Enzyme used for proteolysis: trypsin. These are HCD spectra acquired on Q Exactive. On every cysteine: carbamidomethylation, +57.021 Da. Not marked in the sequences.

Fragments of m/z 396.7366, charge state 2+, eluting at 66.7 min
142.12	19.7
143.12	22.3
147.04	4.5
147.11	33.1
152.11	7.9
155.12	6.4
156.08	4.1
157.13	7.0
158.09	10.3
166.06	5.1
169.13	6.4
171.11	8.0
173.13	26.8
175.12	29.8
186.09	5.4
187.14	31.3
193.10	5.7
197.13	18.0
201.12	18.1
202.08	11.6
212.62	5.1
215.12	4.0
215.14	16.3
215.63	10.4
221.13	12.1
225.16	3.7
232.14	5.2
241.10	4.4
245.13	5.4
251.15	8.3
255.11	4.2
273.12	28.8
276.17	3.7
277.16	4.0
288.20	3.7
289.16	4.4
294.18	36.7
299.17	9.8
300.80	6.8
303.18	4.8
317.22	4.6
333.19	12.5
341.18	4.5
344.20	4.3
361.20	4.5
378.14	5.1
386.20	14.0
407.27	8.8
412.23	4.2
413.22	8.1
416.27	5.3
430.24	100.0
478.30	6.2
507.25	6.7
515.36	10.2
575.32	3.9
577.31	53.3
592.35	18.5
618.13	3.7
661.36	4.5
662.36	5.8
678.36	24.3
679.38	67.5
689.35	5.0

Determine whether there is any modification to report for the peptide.
No, nothing to report.

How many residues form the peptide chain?
It has 7 residues.

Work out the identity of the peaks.
y6 679.38, y2 294.18, y1 147.11, internal SNA 273.12, a2 173.13, y5 592.35, b2 201.12, b4 386.20, internal NAL 299.17, y3 407.27, y4 478.30, y6-NH3 662.36, y6-H2O 661.36, internal SNA-H2O 255.11, y5-NH3 575.32, y2-H2O 276.17

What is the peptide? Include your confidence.
LSNALFK [high, 90%]

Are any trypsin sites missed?
No.

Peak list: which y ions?
y1, y2, y3, y4, y5 and y6.

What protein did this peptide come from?
Poly [ADP-ribose] polymerase (Parp14, F1LZ05), residues 547 to 553.